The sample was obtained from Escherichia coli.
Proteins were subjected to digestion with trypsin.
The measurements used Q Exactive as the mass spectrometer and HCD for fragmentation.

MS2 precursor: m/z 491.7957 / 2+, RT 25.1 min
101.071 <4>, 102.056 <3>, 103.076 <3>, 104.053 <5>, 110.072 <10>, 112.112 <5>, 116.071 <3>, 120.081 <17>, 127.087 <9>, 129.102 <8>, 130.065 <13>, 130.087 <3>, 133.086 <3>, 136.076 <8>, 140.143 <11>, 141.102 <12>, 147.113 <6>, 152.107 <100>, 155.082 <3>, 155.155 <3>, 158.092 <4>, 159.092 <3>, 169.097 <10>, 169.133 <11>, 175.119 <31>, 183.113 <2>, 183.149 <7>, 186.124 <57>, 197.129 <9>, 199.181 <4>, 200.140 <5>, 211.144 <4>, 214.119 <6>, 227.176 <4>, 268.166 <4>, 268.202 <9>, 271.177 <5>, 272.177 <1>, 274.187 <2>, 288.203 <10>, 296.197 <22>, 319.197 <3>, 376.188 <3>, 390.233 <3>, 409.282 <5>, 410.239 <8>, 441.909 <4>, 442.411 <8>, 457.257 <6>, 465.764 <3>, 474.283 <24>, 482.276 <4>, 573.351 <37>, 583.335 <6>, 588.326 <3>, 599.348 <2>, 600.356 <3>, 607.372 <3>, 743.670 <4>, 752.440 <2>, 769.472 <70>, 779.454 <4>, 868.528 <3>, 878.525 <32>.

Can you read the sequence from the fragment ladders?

Neutral precursor mass: 981.577 Da, from m/z 491.7957 at charge 2+.

Starting from water plus a proton (19.018), the y series reads from the C-terminus:
y1 175.119: +156.101 = R
y2 288.203: +113.084 = L/I
y3 474.283: +186.080 = W
y4 573.351: +99.068 = V
y? 769.472: +196.121 = a gap that fits P + V (order open)
Difference between MH+ and the last y ion: 213.11 = a gap that fits G + R, or N + V (order open)

b ions in order from the N-terminus, measured from a proton (1.007):
b2 214.119: +213.112 = a gap that fits G + R, or N + V (order open)
b? 410.239: +196.120 = a gap that fits P + V (order open)

What the steps support is <213.112><196.120>VWLR; they leave the rest open. L stands for leucine or isoleucine, which have the same mass.

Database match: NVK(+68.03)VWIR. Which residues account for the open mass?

- NV: calculated 213.111, observed 213.112
- K(+68.03): calculated 196.121, observed 196.120
Whole peptide: calculated 981.576 Da, measured 981.577.

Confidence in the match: 99%
Interpreted peaks:
m/z 769.47: y5
m/z 186.12: a2
m/z 573.35: y4
m/z 175.12: y1
m/z 474.28: y3
m/z 288.20: y2
m/z 410.24: b3
m/z 214.12: b2
m/z 457.26: y3-NH3
m/z 271.18: y2-NH3
m/z 482.28: internal K(+68.03)VW
m/z 158.09: y1-NH3
m/z 159.09: immonium W
m/z 752.44: y5-NH3